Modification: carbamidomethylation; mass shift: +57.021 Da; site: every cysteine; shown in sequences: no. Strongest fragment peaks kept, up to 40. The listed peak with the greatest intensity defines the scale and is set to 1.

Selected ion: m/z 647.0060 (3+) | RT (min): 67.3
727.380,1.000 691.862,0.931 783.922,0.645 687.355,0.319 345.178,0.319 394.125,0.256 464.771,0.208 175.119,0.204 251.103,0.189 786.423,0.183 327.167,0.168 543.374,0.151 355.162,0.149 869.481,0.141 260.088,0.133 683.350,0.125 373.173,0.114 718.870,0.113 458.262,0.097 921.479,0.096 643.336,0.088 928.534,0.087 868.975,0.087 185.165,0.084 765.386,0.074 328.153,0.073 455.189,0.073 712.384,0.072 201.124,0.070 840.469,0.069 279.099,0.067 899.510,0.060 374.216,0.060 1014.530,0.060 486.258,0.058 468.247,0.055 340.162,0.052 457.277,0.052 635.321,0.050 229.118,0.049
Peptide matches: {"SN(+0.98)GLIAPNQDAQADVLRR": "95%"}
PTMs: deamidation on N2 | Precursor mass error: +2.2 ppm | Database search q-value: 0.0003 | Species: Mycobacterium tuberculosis | Order taken from the database: S1-N2, N8-D10, A11-D14, V15-R17
Identified fragments: 175.119 is y1; 543.374 is y4; 928.534 is y8; 464.771 is y8^2; 643.336 is y11^2; 691.862 is y12^2; 727.380 is y13^2; 783.922 is y14^2; 840.469 is y15^2; 868.975 is y16^2; 260.088 is b3; 373.173 is b4; 486.258 is b5; 683.350 is y12-NH3^2; 718.870 is y13-NH3^2; 355.162 is b4-H2O; 468.247 is b5-H2O; 345.178 is a4; 458.262 is a5; 340.162 is internal PNQ; 455.189 is internal PNQD; 869.481 is y16^2 iso1

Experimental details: The specimen is from Mycobacterium tuberculosis H37Rv. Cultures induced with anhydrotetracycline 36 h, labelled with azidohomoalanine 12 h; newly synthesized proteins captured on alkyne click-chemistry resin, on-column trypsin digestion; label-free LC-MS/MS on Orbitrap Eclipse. Protease used: trypsin. Source instrument: Orbitrap Eclipse.